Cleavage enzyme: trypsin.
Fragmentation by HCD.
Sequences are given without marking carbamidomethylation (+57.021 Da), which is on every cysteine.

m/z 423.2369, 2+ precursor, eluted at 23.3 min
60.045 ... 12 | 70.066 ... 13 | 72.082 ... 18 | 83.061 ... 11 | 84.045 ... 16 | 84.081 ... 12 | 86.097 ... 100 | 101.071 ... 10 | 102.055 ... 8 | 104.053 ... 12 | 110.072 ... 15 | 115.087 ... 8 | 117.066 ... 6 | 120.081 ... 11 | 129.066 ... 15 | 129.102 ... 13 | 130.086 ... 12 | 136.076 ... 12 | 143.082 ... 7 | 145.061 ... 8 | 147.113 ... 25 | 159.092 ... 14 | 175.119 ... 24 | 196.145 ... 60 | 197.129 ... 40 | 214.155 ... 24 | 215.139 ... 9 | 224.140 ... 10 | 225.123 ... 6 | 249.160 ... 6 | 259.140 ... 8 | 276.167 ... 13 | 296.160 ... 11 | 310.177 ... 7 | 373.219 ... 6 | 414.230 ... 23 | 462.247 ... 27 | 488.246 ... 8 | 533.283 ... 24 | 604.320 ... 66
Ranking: {"QIAAWTR": "99%"}
Modified residues: none
Chemical formula: C38H60N12O10
Precursor error: +4.4 ppm
Share of listed intensity explained: 54%
Neutral mass: 844.459 Da
Stretches of unproven order: Q1-I2
Matched peaks:
60.045 ... 12 unassigned | 70.066 ... 13 unassigned | 72.082 ... 18 unassigned | 83.061 ... 11 unassigned | 84.045 ... 16 Imm-Q-NH3 | 84.081 ... 12 unassigned | 86.097 ... 100 Imm-L/I | 101.071 ... 10 a1 | 102.055 ... 8 unassigned | 104.053 ... 12 unassigned | 110.072 ... 15 unassigned | 115.087 ... 8 internal AA-CO | 117.066 ... 6 unassigned | 120.081 ... 11 unassigned | 129.066 ... 15 unassigned | 129.102 ... 13 unassigned | 130.086 ... 12 unassigned | 136.076 ... 12 unassigned | 143.082 ... 7 internal AA | 145.061 ... 8 unassigned | 147.113 ... 25 unassigned | 159.092 ... 14 Imm-W | 175.119 ... 24 y1 | 196.145 ... 60 unassigned | 197.129 ... 40 unassigned | 214.155 ... 24 a2 | 215.139 ... 9 unassigned | 224.140 ... 10 b2-H2O | 225.123 ... 6 b2-NH3 | 249.160 ... 6 unassigned | 259.140 ... 8 y2-NH3 | 276.167 ... 13 y2 | 296.160 ... 11 b3-NH3 | 310.177 ... 7 unassigned | 373.219 ... 6 unassigned | 414.230 ... 23 prec-H2O++ | 462.247 ... 27 y3 | 488.246 ... 8 unassigned | 533.283 ... 24 y4 | 604.320 ... 66 y5